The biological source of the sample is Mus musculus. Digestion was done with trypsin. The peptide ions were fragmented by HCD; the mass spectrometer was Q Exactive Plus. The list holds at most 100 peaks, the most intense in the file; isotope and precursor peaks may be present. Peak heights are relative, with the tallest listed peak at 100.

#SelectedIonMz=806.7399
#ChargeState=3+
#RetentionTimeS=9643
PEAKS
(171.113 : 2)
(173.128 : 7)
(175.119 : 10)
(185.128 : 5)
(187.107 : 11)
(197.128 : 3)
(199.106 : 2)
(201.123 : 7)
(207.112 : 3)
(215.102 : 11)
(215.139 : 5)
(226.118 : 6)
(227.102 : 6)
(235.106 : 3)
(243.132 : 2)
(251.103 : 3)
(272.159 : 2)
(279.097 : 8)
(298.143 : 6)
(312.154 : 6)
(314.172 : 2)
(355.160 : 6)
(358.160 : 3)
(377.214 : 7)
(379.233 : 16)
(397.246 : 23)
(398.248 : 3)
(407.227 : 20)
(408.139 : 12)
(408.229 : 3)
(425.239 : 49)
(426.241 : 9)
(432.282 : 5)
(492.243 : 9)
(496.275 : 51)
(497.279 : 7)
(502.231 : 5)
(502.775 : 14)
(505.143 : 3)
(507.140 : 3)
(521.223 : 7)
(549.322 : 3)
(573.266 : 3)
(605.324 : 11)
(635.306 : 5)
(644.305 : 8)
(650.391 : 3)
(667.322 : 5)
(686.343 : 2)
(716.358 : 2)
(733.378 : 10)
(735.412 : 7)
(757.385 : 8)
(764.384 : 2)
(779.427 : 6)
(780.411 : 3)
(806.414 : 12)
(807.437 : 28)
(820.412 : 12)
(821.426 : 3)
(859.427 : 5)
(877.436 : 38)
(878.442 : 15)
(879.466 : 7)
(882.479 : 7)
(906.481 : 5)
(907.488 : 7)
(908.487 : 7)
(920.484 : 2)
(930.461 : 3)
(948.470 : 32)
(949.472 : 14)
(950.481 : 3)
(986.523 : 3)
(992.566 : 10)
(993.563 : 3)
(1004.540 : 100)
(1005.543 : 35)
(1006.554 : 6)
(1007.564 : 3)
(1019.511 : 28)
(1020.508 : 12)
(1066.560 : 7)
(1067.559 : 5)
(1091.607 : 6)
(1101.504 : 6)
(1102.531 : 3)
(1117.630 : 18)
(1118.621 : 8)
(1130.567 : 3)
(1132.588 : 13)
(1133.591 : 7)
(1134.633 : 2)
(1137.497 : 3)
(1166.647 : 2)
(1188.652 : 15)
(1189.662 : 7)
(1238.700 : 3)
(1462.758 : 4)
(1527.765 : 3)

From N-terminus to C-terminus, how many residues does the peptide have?
Length: 22 residues.

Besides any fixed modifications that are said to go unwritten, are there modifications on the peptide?
No, none.

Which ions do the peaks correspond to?
175.12: y(1), 377.21: y(3), 492.24: y(4), 605.32: y(5), 733.38: y(6), 820.41: y(7), 877.44: y(8), 948.47: y(9), 1019.51: y(10), 1132.59: y(11), 279.10: b(2), 408.14: b(3), 521.22: b(4), 716.36: y(6)-NH3, 859.43: y(8)-H2O, 930.46: y(9)-H2O, 251.10: a(2), 358.16: internal DEL, 878.44: y(8) isotope, 949.47: y(9) isotope, 950.48: y(9) 2nd isotope, 1020.51: y(10) isotope, 1133.59: y(11) isotope

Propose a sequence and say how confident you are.
YDELYSSLTTLLAAGSQLDTTR, 99%